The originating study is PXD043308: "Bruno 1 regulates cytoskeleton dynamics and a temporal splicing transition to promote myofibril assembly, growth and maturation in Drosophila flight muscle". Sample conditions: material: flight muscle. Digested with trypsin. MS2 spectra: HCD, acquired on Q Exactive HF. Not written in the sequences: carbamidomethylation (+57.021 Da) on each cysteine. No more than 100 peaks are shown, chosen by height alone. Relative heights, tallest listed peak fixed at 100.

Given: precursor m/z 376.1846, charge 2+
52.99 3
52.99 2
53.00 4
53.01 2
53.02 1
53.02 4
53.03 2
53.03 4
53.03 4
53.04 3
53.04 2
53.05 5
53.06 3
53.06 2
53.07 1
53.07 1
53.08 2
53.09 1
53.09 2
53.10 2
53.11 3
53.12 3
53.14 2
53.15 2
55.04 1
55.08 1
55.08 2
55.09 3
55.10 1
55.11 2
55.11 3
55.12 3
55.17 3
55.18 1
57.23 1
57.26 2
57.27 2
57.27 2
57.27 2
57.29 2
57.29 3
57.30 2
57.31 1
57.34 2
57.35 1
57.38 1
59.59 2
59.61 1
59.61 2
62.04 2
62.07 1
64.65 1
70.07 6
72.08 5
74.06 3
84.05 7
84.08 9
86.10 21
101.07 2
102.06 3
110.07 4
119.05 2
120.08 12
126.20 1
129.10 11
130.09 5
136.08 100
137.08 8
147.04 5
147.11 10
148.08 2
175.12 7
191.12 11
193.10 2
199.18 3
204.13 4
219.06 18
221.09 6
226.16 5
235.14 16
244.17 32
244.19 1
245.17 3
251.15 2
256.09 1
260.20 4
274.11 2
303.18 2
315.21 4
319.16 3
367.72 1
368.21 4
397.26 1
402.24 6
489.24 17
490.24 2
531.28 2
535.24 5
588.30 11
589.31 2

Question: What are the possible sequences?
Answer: YGESAPK (99%)

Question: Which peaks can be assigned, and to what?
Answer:
147.11  y1
244.17  y2
315.21  y3
402.24  y4
531.28  y5
588.30  y6
221.09  b2
129.10  y1-18
130.09  y1-17
226.16  y2-18
193.10  a2
256.09  int(GES-18)
274.11  int(GES)
70.07  immonium P
84.05  immonium E-18
84.08  immonium K-17
102.06  immonium E
136.08  immonium Y
137.08  immonium Y isotope
245.17  y2 isotope
589.31  y6 isotope

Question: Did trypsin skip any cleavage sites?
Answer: No site was missed.

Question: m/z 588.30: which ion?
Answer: The peak at m/z 588.30 belongs to y6, i.e. the last 6 residues (GESAPK), charge 1+.